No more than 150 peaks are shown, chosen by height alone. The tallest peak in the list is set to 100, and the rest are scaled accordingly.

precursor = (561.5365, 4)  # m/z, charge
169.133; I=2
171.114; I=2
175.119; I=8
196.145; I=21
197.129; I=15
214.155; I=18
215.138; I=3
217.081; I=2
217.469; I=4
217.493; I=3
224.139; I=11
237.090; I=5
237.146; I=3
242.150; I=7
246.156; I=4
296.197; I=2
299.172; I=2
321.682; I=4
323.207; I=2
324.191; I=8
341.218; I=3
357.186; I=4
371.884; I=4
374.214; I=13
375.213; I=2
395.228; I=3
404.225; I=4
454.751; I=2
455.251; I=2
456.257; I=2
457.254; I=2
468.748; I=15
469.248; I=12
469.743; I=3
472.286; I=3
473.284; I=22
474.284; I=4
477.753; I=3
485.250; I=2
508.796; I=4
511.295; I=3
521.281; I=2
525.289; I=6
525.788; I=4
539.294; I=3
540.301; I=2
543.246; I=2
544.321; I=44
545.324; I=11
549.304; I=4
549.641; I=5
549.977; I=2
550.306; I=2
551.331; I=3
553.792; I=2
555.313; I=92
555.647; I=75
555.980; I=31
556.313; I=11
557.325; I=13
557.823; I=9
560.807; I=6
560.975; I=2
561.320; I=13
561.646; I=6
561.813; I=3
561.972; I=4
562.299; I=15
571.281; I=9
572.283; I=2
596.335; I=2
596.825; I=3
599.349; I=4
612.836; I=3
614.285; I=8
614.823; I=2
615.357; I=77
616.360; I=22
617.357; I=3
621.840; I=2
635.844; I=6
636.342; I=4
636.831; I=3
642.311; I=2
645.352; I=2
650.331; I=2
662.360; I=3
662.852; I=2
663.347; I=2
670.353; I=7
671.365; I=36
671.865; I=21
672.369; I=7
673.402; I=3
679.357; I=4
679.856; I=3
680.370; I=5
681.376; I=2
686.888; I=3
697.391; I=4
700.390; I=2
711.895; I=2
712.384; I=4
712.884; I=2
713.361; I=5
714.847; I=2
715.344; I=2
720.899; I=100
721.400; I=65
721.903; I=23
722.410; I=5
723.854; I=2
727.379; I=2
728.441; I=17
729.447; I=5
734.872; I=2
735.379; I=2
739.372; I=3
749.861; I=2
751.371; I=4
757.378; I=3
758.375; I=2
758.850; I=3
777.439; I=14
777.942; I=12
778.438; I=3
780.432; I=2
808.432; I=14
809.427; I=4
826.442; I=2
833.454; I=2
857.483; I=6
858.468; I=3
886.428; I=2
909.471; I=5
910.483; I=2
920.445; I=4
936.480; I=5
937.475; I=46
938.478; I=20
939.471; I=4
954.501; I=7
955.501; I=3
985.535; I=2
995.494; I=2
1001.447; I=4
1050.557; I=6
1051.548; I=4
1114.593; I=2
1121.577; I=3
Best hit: LERGDVSEDEPSLGRLNQTK (0.90)
Elemental formula: C92H155N29O36
Calculated mass: 2242.1190 Da
Explained intensity: 7%
Cleavages seen: 7 of 19
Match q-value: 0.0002
Fragment annotation: y10^2 = 557.325, b5 = 571.281, y10^2 iso1 = 557.823, b11^2 = 614.285, b6 = 670.353, y10^3 = 371.884, y9^2 = 508.796, b9 = 1001.447, y12^2 = 679.357, y11-H2O^2 = 612.836, b7 = 757.378, y12^2 iso1 = 679.856, b7-H2O = 739.372, a2 = 215.138, b5 iso1 = 572.283, y11^2 = 621.840, y13-NH3^2 = 735.379, b7 iso1 = 758.375, y13-H2O^2 = 734.872, b8 = 886.428
Likely interfering peptide: QLVAREQEIAAVQAR/3 at m/z 561.32, with y1 = 175.119, b2 = 242.150, y2 = 246.156, b3 = 341.218, y3 = 374.214, y4 = 473.284, y5 = 544.321, y6 = 615.357, y7 = 728.441, y8 = 857.483, b8 = 954.501, y10 = 1114.593

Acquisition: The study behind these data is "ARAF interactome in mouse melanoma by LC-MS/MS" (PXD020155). Sample origin: Mus musculus. The sample: strain: NRAS-mutated mouse melanoma cells; material: cultured melanoma cells; medium: HAM F-12 with 10% fetal bovine serum; extract: anti-ARAF immunoprecipitation, on-bead tryptic digest. Proteins were proteolysed with trypsin. Acquisition details: instrument Q Exactive HF-X, fragmentation HCD.